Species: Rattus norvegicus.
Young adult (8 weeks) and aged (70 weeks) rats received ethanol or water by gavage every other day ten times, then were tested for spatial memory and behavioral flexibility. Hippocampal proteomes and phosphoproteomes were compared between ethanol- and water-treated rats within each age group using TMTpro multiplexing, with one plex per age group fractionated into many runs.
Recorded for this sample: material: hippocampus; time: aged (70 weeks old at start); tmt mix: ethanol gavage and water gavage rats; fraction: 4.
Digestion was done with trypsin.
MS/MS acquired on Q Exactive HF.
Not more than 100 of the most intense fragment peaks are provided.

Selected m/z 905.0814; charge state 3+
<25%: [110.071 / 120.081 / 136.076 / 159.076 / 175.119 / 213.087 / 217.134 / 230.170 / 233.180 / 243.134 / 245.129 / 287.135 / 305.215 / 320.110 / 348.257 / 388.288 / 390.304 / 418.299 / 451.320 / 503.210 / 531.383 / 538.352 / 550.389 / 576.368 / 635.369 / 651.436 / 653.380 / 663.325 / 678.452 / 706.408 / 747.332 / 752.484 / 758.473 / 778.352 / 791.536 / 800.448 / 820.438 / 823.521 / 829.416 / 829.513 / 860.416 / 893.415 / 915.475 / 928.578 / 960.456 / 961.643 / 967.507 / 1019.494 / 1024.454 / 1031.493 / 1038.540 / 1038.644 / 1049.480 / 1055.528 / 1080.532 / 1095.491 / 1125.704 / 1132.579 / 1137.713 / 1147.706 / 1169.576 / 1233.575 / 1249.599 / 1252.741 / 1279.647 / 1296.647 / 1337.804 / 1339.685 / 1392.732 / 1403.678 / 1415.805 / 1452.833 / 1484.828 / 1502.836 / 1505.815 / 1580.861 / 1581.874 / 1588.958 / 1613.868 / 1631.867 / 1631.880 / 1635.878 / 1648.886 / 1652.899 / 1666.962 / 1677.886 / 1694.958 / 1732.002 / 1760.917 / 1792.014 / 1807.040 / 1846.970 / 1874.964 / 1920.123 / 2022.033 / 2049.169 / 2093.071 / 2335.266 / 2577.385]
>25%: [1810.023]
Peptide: TGQTDPFLGMMMGLGGGM(ox)DFDSK(tmtpro) (95%)
Modifications: oxidation on M18 and a TMTpro tag on K23; Elemental formula: C109[13C]7H182N26[15N]2O38S4; Theoretical neutral mass: 2712.2228 Da; Explained intensity: 17%; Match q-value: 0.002; Protein: NAD-dependent protein deacetylase sirtuin-2 (Sirt2, Q5RJQ4); Location: 253-275; Organism: Rattus norvegicus; Neutral mass: 2712.222 Da
Assignments: y1 = 451.320, y2 = 538.352, y3 = 653.380, y4 = 800.448, y5 = 915.475, y9 = 1233.575, y11 = 1403.678, b2 = 159.076, b3 = 287.135, b5 = 503.210, b7 = 747.332, b8 = 860.416, y3-H2O = 635.369, y7-CH4SO = 1055.528, y9-CH4SO = 1169.576, y11-CH4SO = 1339.685, F immonium = 120.081, tag ion = 305.215